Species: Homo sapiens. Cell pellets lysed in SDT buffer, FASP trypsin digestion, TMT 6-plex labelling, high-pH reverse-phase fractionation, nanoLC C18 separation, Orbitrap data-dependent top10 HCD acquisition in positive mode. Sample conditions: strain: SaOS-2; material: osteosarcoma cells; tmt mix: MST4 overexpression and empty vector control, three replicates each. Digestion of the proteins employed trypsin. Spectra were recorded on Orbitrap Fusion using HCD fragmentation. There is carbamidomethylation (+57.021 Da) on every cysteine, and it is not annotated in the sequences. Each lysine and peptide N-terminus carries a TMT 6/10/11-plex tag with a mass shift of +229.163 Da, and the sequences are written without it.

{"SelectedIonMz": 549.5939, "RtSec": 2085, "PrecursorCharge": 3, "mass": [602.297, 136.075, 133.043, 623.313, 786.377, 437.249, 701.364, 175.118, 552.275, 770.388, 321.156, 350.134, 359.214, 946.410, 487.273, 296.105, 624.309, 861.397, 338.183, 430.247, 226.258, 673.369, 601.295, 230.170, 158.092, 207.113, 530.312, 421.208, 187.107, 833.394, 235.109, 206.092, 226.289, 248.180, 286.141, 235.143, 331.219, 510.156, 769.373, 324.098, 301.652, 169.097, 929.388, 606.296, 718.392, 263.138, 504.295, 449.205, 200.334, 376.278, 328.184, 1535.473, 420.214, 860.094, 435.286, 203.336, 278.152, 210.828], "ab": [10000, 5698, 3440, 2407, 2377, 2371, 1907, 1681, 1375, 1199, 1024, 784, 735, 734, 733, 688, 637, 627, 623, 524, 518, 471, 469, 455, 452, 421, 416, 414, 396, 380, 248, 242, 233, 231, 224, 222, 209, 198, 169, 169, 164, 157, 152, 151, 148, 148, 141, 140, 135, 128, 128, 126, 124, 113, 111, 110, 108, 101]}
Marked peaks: y1 = 175.118; y2 = 338.183; y3 = 437.249; y4 = 552.275; y5 = 623.313; y6 = 786.377; y7 = 946.410; b1 = 359.214; b2 = 430.247; b3 = 487.273; b4 = 602.297; b5 = 701.364; b6 = 861.397; y1-NH3 = 158.092; y2-NH3 = 321.156; y7-NH3 = 929.388; a1 = 331.219; a5 = 673.369; YA-CO internal = 207.113; YA internal = 235.109; VY-CO internal = 235.143; VY internal = 263.138; ADV internal = 286.141; CY-CO internal = 296.105; CY internal = 324.098; YAD internal = 350.134; YADV internal = 449.205; imm. C(cam) = 133.043; imm. Y = 136.075; cleaved tag = 230.170
Candidates, best first:
#1 EAGDVCYADVYR	confident
Mods: only the fixed ones; Chemical formula: C68[13C]4H108N17[15N]O24S; Calculated mass: 1645.7609 Da; Backbone bonds with an ion: 11 of 11; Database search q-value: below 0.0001; Protein: Serine/arginine-rich splicing factor 1 (SRSF1, Q07955); Protein's organism: Homo sapiens; Precursor neutral mass: 1645.760 Da